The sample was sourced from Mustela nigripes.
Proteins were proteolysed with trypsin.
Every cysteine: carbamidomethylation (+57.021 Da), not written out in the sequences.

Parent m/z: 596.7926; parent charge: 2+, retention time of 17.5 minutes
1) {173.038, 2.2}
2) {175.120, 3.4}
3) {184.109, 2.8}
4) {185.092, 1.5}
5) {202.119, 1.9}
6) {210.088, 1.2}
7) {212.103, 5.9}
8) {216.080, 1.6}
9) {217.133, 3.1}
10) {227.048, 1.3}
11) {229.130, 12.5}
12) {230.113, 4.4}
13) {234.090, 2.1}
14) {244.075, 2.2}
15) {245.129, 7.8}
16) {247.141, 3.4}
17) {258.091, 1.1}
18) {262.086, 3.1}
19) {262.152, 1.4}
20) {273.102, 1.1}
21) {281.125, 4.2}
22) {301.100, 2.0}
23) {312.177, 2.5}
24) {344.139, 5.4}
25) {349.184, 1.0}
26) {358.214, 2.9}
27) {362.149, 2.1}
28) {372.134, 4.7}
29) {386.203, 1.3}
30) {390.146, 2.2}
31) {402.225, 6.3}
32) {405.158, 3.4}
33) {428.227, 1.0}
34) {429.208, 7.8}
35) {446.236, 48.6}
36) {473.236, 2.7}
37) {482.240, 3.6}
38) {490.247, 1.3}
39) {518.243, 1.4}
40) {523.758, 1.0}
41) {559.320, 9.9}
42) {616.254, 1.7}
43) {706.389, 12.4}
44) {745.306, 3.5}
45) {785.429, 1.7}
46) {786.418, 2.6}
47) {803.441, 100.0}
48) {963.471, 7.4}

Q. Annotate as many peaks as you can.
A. 175.120 y(1)+; 262.152 y(2)+; 349.184 y(3)+; 446.236 y(4)+; 559.320 y(5)+; 706.389 y(6)+; 803.441 y(7)+; 402.225 y(7)++; 963.471 y(8)+; 482.240 y(8)++; 230.113 b(3)+; 390.146 b(4)+; 428.227 y(4)-H2O+; 429.208 y(4)-NH3+; 785.429 y(7)-H2O+; 786.418 y(7)-NH3+; 473.236 y(8)-H2O++; 523.758 y(9)-H2O++; 212.103 b(3)-H2O+; 372.134 b(4)-H2O+; 616.254 b(6)-H2O+; 202.119 a(3)+; 362.149 a(4)+; 185.092 internal PS; 217.133 internal PF-CO; 234.090 internal TC-CO; 244.075 internal TC-H2O; 245.129 internal PF; 258.091 internal CP; 262.086 internal TC; 358.214 internal PFI; 405.158 internal CPF; 518.243 internal CPFI

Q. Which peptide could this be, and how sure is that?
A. AGTCPFIPSSR (prob. 99%)

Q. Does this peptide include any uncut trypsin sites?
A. Missed sites: 0.